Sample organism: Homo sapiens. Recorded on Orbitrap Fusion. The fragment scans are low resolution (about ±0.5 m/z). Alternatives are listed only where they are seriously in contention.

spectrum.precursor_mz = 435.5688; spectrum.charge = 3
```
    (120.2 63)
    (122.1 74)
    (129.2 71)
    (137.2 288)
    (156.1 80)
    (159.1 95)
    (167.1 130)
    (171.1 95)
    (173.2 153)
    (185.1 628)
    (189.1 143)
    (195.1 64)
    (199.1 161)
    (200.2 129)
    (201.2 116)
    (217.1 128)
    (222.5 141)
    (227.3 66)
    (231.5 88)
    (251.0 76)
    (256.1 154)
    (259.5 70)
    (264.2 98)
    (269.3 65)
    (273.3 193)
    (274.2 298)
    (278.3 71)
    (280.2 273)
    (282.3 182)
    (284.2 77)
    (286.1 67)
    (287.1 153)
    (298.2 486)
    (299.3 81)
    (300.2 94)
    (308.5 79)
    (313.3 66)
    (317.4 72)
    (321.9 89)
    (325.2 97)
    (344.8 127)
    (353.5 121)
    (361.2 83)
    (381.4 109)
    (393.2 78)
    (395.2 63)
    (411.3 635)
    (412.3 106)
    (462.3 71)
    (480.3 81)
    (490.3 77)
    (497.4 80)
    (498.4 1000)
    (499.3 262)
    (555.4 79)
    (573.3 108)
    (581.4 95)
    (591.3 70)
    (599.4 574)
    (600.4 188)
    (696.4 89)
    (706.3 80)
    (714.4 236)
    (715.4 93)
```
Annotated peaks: 185.1 [y1], 298.2 [y2], 411.3 [y3], 498.4 [y4], 599.4 [y5], 300.2 [y5++], 714.4 [y6], 274.2 [b2], 361.2 [b3], 490.3 [b4], 591.3 [b5], 706.3 [b6], 167.1 [y1-H2O], 280.2 [y2-H2O], 480.3 [y4-H2O], 573.3 [b5-H2O], 395.2 [b7-H2O++], 462.3 [a4], 412.3 [y3 M+1], 499.3 [y4 M+1], 600.4 [y5 M+1], 715.4 [y6 M+1]
Top hit: HK[Label:13C(6)15N(2)]SETDTSLIR[Label:13C(6)15N(4)]
Chance of being right: 0.99
Close rivals: nothing close
Mods: a heavy SILAC label on K2 and a heavy SILAC label on R11
Monoisotopic mass: 1303.6851 Da
Mass error: -0.4 ppm
From protein: T-complex protein 1 subunit zeta (CCT6A, P40227)
Location: 198-208
Protein's organism: Homo sapiens
Neutral mass: 1303.685 Da
Order taken from the database: H1-K2